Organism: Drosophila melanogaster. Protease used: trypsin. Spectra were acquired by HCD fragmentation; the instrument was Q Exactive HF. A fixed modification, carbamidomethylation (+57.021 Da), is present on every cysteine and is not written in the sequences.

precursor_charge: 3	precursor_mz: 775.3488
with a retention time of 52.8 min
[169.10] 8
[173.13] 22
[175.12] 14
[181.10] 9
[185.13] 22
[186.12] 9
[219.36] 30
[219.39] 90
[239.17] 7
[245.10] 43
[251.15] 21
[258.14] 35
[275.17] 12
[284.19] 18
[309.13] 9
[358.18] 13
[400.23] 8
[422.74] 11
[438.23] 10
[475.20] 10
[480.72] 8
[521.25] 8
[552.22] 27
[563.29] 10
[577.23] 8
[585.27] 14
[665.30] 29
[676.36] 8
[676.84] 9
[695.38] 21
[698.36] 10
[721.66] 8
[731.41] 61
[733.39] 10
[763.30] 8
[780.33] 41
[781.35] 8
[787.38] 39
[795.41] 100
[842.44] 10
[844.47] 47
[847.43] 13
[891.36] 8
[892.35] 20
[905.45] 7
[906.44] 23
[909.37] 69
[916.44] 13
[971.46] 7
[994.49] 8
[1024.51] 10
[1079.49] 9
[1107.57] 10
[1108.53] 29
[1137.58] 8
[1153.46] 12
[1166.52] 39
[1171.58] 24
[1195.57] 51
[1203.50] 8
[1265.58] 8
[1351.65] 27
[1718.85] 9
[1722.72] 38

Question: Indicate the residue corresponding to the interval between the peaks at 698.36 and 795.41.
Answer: The gap is 97.05, which matches proline (P), residue mass 97.05.

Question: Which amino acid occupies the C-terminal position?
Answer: Lysine, written K.

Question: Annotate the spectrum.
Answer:
795.41 y6
909.37 b8
731.41 y6-CH4SO
780.33 b7
1722.72 b15-NH3
258.14 y2-NH3
665.30 b6
552.22 b5
1171.58 y9
906.44 y7-NH3
892.35 b8-NH3
585.27 y4
358.18 internal PLM(ox)
275.17 y2
1153.46 b10
438.23 y3
1024.51 y8
698.36 y5
309.13 b3
891.36 b8-H2O
763.30 b7-NH3
577.23 b10++

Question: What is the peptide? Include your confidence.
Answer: {"NGHNEIDEPM(ox)FTQPLM(ox)YQK": "near certain"}